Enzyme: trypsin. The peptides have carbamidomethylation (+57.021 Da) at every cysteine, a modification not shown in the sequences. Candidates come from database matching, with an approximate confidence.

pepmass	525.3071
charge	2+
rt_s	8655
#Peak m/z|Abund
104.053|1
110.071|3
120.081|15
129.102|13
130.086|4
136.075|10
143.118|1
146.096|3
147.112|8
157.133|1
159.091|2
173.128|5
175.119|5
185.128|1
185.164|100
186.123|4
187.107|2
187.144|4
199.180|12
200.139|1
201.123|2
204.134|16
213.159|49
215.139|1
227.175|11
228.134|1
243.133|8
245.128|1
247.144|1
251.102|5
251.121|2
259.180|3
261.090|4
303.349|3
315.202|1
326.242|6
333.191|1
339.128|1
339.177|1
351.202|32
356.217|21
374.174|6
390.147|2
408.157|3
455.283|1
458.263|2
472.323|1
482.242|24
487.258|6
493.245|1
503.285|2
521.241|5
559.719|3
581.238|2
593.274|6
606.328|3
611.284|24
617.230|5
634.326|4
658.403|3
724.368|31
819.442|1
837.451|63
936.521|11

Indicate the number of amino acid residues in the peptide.
The peptide is 9 residues long.

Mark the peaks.
147.112 -> y1 +K, 204.134 -> y2 +G, 351.202 -> y3 +F, 482.242 -> y4 +M, 611.284 -> y5 +E, 724.368 -> y6 +L, 837.451 -> y7 +I, 936.521 -> y8 +V, 213.159 -> b2 +IV, 326.242 -> b3 +I, 129.102 -> y1-H2O, 130.086 -> y1-NH3, 186.123 -> y2-H2O, 187.107 -> y2-NH3, 333.191 -> y3-H2O, 593.274 -> y5-H2O, 819.442 -> y7-H2O, 185.164 -> a2, 199.180 -> int IL-CO, 215.139 -> int LE-CO, 227.175 -> int IL, 243.133 -> int LE, 261.090 -> int EM, 356.217 -> int ILE, 374.174 -> int LEM, 390.147 -> int EMF-H2O, 408.157 -> int EMF, 455.283 -> int VILE, 487.258 -> int ILEM, 521.241 -> int LEMF, 104.053 -> immonium M, 120.081 -> immonium F

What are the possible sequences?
{"IVILEMFGK": "99%"}